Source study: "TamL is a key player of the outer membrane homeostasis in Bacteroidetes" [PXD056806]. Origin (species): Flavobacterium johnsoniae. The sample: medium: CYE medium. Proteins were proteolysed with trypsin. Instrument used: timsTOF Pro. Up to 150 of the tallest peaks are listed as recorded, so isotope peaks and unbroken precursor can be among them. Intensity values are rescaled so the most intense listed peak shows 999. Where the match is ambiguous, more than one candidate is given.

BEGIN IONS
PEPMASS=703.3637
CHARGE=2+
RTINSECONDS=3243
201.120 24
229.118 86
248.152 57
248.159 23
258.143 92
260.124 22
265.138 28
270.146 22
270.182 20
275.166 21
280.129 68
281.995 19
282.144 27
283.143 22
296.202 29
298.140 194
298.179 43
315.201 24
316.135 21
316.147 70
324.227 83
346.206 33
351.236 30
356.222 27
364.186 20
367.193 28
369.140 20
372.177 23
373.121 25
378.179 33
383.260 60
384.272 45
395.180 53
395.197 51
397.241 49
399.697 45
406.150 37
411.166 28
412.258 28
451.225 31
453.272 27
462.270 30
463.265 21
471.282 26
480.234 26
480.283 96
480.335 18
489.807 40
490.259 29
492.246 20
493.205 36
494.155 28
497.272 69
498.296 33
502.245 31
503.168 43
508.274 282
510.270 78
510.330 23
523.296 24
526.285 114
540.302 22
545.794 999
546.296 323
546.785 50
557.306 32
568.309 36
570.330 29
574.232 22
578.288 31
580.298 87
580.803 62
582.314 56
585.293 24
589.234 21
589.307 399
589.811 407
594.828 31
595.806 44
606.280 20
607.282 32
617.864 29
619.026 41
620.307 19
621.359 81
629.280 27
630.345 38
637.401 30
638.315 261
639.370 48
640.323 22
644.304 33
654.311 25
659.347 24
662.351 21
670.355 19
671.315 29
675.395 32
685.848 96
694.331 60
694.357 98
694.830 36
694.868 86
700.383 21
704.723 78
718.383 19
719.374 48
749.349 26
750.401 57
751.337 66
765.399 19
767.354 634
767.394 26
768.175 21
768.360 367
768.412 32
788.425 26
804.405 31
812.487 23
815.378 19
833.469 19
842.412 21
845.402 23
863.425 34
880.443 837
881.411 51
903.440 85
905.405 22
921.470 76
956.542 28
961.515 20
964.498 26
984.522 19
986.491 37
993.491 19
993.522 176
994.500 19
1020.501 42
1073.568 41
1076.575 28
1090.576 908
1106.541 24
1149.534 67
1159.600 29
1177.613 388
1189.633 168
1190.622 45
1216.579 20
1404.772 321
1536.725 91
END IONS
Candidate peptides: {"EVSPIIEEYAQK": "high"}
Molecular formula: C63H100N14O22
Precursor mass error: -0.6 ppm
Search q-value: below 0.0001
Peak assignments:
- 275.166: y2
- 346.206: y3
- 638.315: y5
- 767.354: y6
- 880.443: y7
- 993.522: y8
- 497.272: y8²⁺
- 1090.576: y9
- 545.794: y9²⁺
- 1177.613: y10
- 589.307: y10²⁺
- 229.118: b2
- 316.147: b3
- 526.285: b5
- 639.370: b6
- 768.412: b7
- 258.143: y2-NH3
- 492.246: y4-NH3
- 620.307: y5-H2O
- 749.349: y6-H2O
- 863.425: y7-NH3
- 1159.600: y10-H2O
- 580.298: y10-H2O²⁺
- 298.140: b3-H2O
- 395.197: b4-H2O
- 508.274: b5-H2O
- 621.359: b6-H2O
- 750.401: b7-H2O
- 201.120: a2
- 694.357: precursor-H2O²⁺
- 324.227: int PII
- 372.177: int IEE
- 397.241: int VSPI
- 453.272: int PIIE
- 582.314: int PIIEE
- 546.296: y9²⁺ M+1
- 580.803: y10-H2O²⁺ M+1
- 589.811: y10²⁺ M+1
- 768.360: y6 M+1